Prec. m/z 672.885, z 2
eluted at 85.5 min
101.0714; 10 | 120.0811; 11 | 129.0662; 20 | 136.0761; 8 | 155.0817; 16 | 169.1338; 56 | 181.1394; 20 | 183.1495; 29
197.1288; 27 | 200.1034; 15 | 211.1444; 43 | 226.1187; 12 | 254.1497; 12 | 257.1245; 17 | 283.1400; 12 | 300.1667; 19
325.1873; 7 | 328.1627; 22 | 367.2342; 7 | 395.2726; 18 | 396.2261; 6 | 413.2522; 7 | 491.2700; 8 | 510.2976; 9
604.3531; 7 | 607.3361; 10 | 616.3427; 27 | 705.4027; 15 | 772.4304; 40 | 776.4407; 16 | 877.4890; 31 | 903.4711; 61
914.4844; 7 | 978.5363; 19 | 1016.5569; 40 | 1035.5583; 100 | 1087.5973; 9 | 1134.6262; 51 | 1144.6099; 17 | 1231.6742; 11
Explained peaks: 1035.5583: y9; 169.1338: int(PV-28); 1134.6262: y10; 211.1444: b2; 877.4890: y7; 183.1495: a2; 197.1288: int(PV); 616.3427: y11^2+; 181.1394: y1; 978.5363: y8; 776.4407: y6; 705.4027: y5; 254.1497: int(PVG); 120.0811: imm F; 1231.6742: y11; 607.3361: y11-18^2+; 491.2700: y3; 136.0761: imm Y; 367.2342: b4; 604.3531: y4
Hits: {"LPVGTTATLYFR(+6)": "99%"}
Modifications: a heavy SILAC label on R12; Chemical formula: C57[13C]6H99N15O17; Theoretical neutral mass: 1343.7545 Da; Intensity explained: 58%; Bonds covered: 10 of 11; Protein match: Very-long-chain enoyl-CoA reductase (TECR, Q9NZ01); Neutral mass: 1343.755 Da; Stretches of unproven order: Y10-F11

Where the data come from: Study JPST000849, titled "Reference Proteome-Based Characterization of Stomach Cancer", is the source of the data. Organism of origin: Homo sapiens. Experimental condition: strain: SNU-1; material: cells; health: stomach cancer; fraction: fraction 7. Protease for the digest: trypsin. Note that the data were acquired on Q Exactive with HCD fragmentation.